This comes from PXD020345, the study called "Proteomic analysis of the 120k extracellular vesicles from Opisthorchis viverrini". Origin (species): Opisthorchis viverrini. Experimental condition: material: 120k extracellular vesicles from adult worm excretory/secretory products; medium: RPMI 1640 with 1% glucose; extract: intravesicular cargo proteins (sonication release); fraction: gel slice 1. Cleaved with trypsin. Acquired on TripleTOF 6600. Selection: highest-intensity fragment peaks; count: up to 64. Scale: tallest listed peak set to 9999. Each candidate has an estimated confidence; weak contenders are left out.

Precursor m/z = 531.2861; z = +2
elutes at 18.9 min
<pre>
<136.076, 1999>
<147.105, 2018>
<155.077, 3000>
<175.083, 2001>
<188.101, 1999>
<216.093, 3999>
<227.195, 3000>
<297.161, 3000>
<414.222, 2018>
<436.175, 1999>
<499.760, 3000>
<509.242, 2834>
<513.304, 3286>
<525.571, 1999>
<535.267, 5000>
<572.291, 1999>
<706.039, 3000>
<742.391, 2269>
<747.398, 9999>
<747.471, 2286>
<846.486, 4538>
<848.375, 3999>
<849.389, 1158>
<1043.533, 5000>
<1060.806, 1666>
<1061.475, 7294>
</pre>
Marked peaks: 147.105 [y1], 188.101 [a2], 216.093 [b2], 297.161 [b3-H2O], 414.222 [b4], 436.175 [y3], 535.267 [y4], 747.398 [y6], 846.486 [y7]
Plausible peptides:
* NTVVLVEC(cam)K - high, 99%
Mods: carbamidomethylation on C8
Chemical formula: C45H80N12O15S
Theoretical neutral mass: 1060.5587 Da
Neutral mass: 1060.558 Da
Order not fixed by the main ion series: N1-T2, E7-C8